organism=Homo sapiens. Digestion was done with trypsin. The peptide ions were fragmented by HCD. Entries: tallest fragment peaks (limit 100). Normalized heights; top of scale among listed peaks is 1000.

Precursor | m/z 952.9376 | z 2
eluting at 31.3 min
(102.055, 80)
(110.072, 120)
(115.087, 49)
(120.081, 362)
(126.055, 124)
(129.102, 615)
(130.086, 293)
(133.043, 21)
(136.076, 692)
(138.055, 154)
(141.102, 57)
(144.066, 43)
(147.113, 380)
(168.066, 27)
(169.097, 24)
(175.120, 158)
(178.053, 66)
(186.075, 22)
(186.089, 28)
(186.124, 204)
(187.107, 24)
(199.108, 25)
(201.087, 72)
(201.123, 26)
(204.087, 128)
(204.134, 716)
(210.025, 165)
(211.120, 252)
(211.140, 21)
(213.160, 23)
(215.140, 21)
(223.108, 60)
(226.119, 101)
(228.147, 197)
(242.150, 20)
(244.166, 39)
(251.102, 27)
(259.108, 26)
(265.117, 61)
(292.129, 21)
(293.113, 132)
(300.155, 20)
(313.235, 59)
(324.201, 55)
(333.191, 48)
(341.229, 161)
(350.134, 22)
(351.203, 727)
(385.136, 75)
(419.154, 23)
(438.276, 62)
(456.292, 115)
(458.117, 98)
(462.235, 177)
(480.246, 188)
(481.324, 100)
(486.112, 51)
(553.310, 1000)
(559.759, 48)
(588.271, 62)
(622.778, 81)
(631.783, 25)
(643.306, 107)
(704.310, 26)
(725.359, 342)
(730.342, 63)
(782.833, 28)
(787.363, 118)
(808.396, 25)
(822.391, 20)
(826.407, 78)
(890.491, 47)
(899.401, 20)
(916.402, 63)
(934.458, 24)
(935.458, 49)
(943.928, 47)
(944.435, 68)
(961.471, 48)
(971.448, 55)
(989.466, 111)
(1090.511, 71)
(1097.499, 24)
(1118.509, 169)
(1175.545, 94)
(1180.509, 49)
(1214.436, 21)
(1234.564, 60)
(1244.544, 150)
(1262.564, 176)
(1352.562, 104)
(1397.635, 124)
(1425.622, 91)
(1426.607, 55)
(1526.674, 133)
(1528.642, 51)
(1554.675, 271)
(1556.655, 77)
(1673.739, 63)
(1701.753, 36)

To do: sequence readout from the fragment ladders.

The precursor's neutral mass is 1903.861 Da, given m/z 952.9376 and charge 2+.

y series (read from the C-terminus; start 19.018, water plus a proton):
y1 147.113: +128.095 = K
y2 204.134: +57.021 = G
y3 351.203: +147.069 = F
y4 480.246: +129.043 = E
y5 643.306: +163.060 = Y
y6 730.342: +87.036 = S
y7 787.363: +57.021 = G
y8 916.402: +129.039 = E
y10 1180.509: +264.107 = a gap, perhaps T + Y
y12 1352.562: +172.053 = a gap, perhaps D + G
From the end of the y ladder to the whole peptide (MH+): 552.31 = residues not identified by this step

b ions, from the N-terminus, starting at a proton (1.007):
b2 228.147: +227.140 = a gap, perhaps A + R, or L/I + N, or Q + V
b3 341.229: +113.082 = L/I
b4 438.276: +97.047 = P
b5 553.310: +115.034 = a gap consistent with D
b7 725.359: +172.049 = a gap, perhaps D + G
b8 826.407: +101.048 = T
b9 989.466: +163.059 = Y
b10 1118.509: +129.043 = E
b11 1175.545: +57.036 = G
b12 1262.564: +87.019 = S
b13 1425.622: +163.058 = Y
b14 1554.675: +129.053 = E
b15 1701.753: +147.078 = F
Taking water and the last b ion from MH+ leaves 185.10 = a gap, perhaps G + K

Partial sequence: [227.140]LP[115.034][172.049]TYEGSYEFGK. Mass does not tell L from I, so L stands for either.

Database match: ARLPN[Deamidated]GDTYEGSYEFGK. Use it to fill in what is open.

AR accounts for the 227.140 gap (calc. 227.138).
N[Deamidated] accounts for the 115.034 gap (calc. 115.027).
GD accounts for the 172.049 gap (calc. 172.048).
The whole peptide comes to 1903.859 Da, against 1903.861 measured.

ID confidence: 99%
What each peak is: 102.055 Imm-E, 120.081 Imm-F, 129.102 y1-18, 130.086 y1-17, 136.076 Imm-Y, 147.113 y1, 186.124 y2-18, 187.107 y2-17, 204.134 y2, 211.120 b2-17, 223.108 internal SY-28, 228.147 b2, 251.102 internal SY, 265.117 internal TY, 293.113 internal YE, 313.235 a3, 324.201 b3-17, 333.191 y3-18, 341.229 b3, 350.134 internal YEG, 351.203 y3, 385.136 internal PN[Deamidated]GD, 438.276 b4, 462.235 y4-18, 480.246 y4, 553.310 b5, 559.759 b10^2, 588.271 b11^2, 622.778 b12-18^2, 631.783 b12^2, 643.306 y5, 704.310 b13-18^2, 725.359 b7, 730.342 y6, 782.833 y14^2, 787.363 y7, 808.396 b8-18, 826.407 b8, 916.402 y8, 943.928 precursor-18^2, 944.435 precursor-17^2, 961.471 a9, 971.448 b9-18, 989.466 b9, 1090.511 a10, 1118.509 b10, 1175.545 b11, 1180.509 y10, 1234.564 a12, 1244.544 b12-18, 1262.564 b12, 1352.562 y12, 1397.635 a13, 1425.622 b13, 1526.674 a14, 1554.675 b14, 1673.739 a15, 1701.753 b15